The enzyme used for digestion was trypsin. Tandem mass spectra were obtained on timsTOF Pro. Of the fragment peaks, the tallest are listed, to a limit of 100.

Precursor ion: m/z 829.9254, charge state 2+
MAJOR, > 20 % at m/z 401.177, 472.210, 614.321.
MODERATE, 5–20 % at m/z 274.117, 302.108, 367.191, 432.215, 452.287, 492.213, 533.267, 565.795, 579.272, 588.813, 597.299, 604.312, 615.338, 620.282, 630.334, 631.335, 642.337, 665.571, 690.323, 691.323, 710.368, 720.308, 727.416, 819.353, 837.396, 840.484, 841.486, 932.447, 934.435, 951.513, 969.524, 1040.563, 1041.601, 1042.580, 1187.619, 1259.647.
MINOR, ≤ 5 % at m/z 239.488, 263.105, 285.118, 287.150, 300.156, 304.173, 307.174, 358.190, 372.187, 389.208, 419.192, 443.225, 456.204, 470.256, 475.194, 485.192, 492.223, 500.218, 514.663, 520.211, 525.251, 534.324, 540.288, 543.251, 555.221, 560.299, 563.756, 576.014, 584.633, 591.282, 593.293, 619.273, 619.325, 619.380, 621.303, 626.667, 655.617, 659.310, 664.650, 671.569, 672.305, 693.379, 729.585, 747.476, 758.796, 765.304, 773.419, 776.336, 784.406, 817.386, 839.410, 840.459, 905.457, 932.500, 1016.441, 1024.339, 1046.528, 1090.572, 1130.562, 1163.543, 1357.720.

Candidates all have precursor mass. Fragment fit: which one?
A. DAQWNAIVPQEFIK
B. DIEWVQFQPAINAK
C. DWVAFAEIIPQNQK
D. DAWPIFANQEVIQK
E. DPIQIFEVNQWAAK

DWVAFAEIIPQNQK, candidate C. The matched b and y ions number 0 for A, 0 for B, 14 for C, 0 for D and 0 for E.

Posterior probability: 0.99
Peak annotations:
| m/z | ion |
|---|---|
| 274.117 | a2 |
| 302.108 | b2 |
| 372.187 | y3-NH3 |
| 389.208 | y3 |
| 401.177 | b3 |
| 472.210 | b4 |
| 591.282 | a5 |
| 597.299 | y5-NH3 |
| 614.321 | y5 |
| 619.273 | b5 |
| 672.305 | b6-H2O |
| 690.323 | b6 |
| 710.368 | y6-NH3 |
| 727.416 | y6 |
| 819.353 | b7 |
| 840.484 | y7 |
| 932.447 | b8 |
| 951.513 | y8-H2O |
| 969.524 | y8 |
| 1040.563 | y9 |
| 1187.619 | y10 |
| 1357.720 | y12 |